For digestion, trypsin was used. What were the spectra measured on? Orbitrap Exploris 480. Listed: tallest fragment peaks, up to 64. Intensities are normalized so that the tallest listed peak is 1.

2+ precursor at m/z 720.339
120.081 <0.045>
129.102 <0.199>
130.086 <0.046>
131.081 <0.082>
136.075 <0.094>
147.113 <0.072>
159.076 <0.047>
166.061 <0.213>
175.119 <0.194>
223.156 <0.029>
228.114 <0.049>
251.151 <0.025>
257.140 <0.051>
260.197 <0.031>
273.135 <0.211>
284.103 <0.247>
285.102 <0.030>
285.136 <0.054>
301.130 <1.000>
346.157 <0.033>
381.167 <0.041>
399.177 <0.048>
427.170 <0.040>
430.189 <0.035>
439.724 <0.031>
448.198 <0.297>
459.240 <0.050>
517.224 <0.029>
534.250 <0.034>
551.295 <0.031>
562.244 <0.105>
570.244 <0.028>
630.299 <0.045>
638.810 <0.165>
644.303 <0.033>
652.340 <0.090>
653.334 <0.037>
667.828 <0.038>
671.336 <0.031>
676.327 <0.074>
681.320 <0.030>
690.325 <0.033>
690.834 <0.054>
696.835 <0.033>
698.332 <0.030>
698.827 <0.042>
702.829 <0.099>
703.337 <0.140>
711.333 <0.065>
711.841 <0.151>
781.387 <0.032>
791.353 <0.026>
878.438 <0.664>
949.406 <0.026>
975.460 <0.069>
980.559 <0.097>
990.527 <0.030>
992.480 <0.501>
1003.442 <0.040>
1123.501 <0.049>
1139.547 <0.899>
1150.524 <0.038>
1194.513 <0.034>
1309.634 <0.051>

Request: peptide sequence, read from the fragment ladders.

Precursor at m/z 720.339 and 2+, hence neutral mass 1438.663 Da.

y ladder, starting at 19.018 for water plus a proton, read from the C-terminus:
y1 175.119: +156.101 = R
y ion 551.295: +376.176 = a gap that this step does not resolve
y ion 652.340: +101.045 = T
y ion 781.387: +129.047 = E
y ion 878.438: +97.051 = P
y ion 992.480: +114.042 = N
y ion 1139.547: +147.067 = F
Last y -> MH+ (whole peptide): 300.12 = maybe H + Y, or N + W; order not shown

The b series goes from the N-terminus, and its starting value is a proton (1.007):
b2 301.130: +300.123 = maybe H + Y, or N + W; order not shown
b3 448.198: +147.068 = F
b4 562.244: +114.046 = N
b ion 1123.501: +561.257 = a gap that this step does not resolve
Interval from the last b ion to the full peptide (MH+ less H2O): 298.16 = a gap that this step does not resolve

Across the two ladders, b 1123.501 to the complement of y 551.295: 234.12 = maybe A + Y, or F + S, or H + P; order not shown
Across the two ladders, b 1123.501 to the complement of y 175.119: 142.06 = maybe A + A

Together the steps give [gap 300.123]FNPET[gap 234.12][gap 142.06]R, with each open stretch written as its mass.

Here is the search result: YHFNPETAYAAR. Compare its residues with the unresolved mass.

- YH: calculated 300.122, observed 300.123
- AY: calculated 234.100, observed 234.12
- AA: calculated 142.074, observed 142.06
Its calculated mass is 1438.663 Da, and the precursor gives 1438.663.

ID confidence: 99%
Peak assignments:
| m/z | ion |
|---|---|
| 175.119 | y1 +R |
| 551.295 | y5 |
| 652.340 | y6 +T |
| 781.387 | y7 +E |
| 878.438 | y8 +P |
| 439.724 | y8 2+ |
| 992.480 | y9 +N |
| 1139.547 | y10 +F |
| 638.810 | y11 2+ +H |
| 301.130 | b2 +YH |
| 448.198 | b3 +F |
| 562.244 | b4 +N |
| 1123.501 | b9 |
| 1194.513 | b10 +A |
| 975.460 | y9-NH3 |
| 630.299 | y11-NH3 2+ |
| 430.189 | b3-H2O |
| 273.135 | a2 |
| 534.250 | a4 |
| 711.333 | precursor-H2O 2+ |
| 257.140 | int(HF-CO) |
| 285.136 | int(HF) |
| 399.177 | int(HFN) |
| 120.081 | immonium F |
| 136.075 | immonium Y |